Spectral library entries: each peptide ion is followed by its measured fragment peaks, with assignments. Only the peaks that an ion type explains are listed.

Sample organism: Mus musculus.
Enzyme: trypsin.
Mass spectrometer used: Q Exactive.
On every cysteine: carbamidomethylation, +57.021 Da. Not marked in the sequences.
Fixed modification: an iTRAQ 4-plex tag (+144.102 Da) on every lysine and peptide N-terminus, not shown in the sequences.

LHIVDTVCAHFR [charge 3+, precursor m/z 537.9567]
110.071/38 "imm(H)"
120.081/11 "imm(F)"
133.043/19 "imm(C(cam))"
145.109/21 "intact tag"
158.092/6 "y1-NH3"
175.119/29 "y1"
198.130/4 "b2^2"
209.103/9 "internal AH"
215.103/3 "internal VD"
217.082/4 "internal DT"
223.155/13 "internal HI-CO"
230.127/8 "y3^2"
230.198/4 "a1"
251.150/13 "internal HI"
254.671/7 "b3^2"
258.193/8 "b1"
285.135/7 "internal HF"
304.206/5 "b4^2"
305.160/4 "y2-NH3"
322.187/19 "y2"
337.147/4 "y5-NH3^2"
345.660/10 "y5^2"
356.172/3 "internal AHF"
361.720/31 "b5^2"
367.257/7 "a2"
369.133/14 "internal CAH"
395.252/76 "b2"
403.238/12 "b6-H2O^2"
412.244/6 "b6^2"
442.219/13 "y3-NH3"
459.246/23 "y3"
465.243/5 "internal HIVD"
480.342/8 "a3"
508.337/39 "b3"
513.257/5 "y4-NH3"
530.283/35 "y4"
607.405/12 "b4"
673.289/12 "y5-NH3"
690.314/100 "y5"
722.433/25 "b5"
789.384/19 "y6"
805.470/17 "b6-H2O"
823.478/4 "b6"
890.431/17 "y7"
988.431/4 "y8-NH3"
989.426/4 "y8-NH3 iso1"
1005.457/25 "y8"
1104.526/11 "y9"
1217.611/4 "y10"
Certainty: 99%

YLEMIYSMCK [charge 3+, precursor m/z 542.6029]
102.055/6 "imm(E)"
104.053/11 "imm(M)"
133.043/7 "imm(C(cam))"
136.076/100 "imm(Y)"
145.108/26 "intact tag"
274.187/7 "y1-NH3"
291.215/55 "y1"
308.172/13 "b1"
421.256/9 "b2"
434.219/4 "y2-NH3"
451.246/50 "y2"
522.305/7 "a3"
550.300/66 "b3"
582.287/19 "y3"
653.345/10 "a4"
669.318/31 "y4"
681.340/61 "b4"
794.423/16 "b5"
832.380/11 "y5"
Certainty: 99%

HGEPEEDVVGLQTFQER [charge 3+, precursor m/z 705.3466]
101.071/9 "imm(Q)"
102.055/5 "imm(E)"
110.071/17 "imm(H)"
120.081/12 "imm(F)"
145.108/21 "intact tag"
158.092/8 "y1-NH3"
175.119/39 "y1"
199.108/5 "internal EP-CO"
227.066/6 "internal ED-H2O"
227.103/13 "internal EP"
242.150/5 "internal LQ"
245.076/7 "internal ED"
276.134/8 "internal FQ"
282.167/14 "b1"
283.146/15 "b4^2"
287.135/4 "y2-NH3"
299.170/5 "internal GLQ"
304.161/10 "y2"
347.667/8 "b5^2"
356.144/8 "internal EPE"
377.183/4 "internal QTF"
395.695/6 "y6-H2O^2"
412.188/9 "b6^2"
415.193/8 "y3-NH3"
432.219/15 "y3"
440.236/10 "a3"
460.698/4 "b7-H2O^2"
468.232/85 "b3"
469.702/47 "b7^2"
471.172/27 "internal PEED"
562.261/4 "y4-NH3"
579.289/21 "y4"
662.326/4 "y5-H2O"
680.336/40 "y5"
694.329/22 "b5"
790.385/8 "y6-H2O"
791.370/13 "y6-NH3"
808.394/37 "y6"
823.371/10 "b6"
920.387/5 "b7-H2O"
921.481/14 "y7"
938.398/100 "b7"
960.489/6 "y8-H2O"
961.480/9 "y8-NH3"
978.500/78 "y8"
1009.471/6 "a8"
1037.466/20 "b8"
1077.568/28 "y9"
1193.547/5 "b10"
Certainty: 99%

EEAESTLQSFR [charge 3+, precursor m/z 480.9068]
101.071/8 "imm(Q)"
102.055/18 "imm(E)"
120.081/24 "imm(F)"
145.108/18 "intact tag"
158.092/15 "y1-NH3"
175.119/46 "y1"
187.144/10 "internal TL-CO"
198.087/6 "internal QS-H2O"
207.113/15 "internal SF-CO"
215.139/3 "internal TL"
216.098/3 "internal QS"
235.108/6 "internal SF"
242.150/5 "internal LQ"
246.157/10 "a1"
260.137/9 "y4-H2O^2"
274.152/24 "b1"
305.160/13 "y2-NH3"
322.187/15 "y2"
375.201/6 "a2"
391.209/3 "y3-H2O"
392.192/7 "y3-NH3"
403.195/44 "b2"
409.219/57 "y3"
446.237/10 "a3"
456.222/5 "b3-H2O"
474.232/84 "b3"
519.268/21 "y4-H2O"
520.250/33 "y4-NH3"
537.278/100 "y4"
575.279/12 "y10-H2O^2"
585.264/3 "b4-H2O"
603.275/72 "b4"
633.336/3 "y5-NH3"
650.362/36 "y5"
662.311/3 "a5"
672.297/46 "b5-H2O"
690.307/16 "b5"
751.411/8 "y6"
763.359/3 "a6"
773.344/21 "b6-H2O"
791.354/6 "b6"
838.442/5 "y7"
Certainty: 99%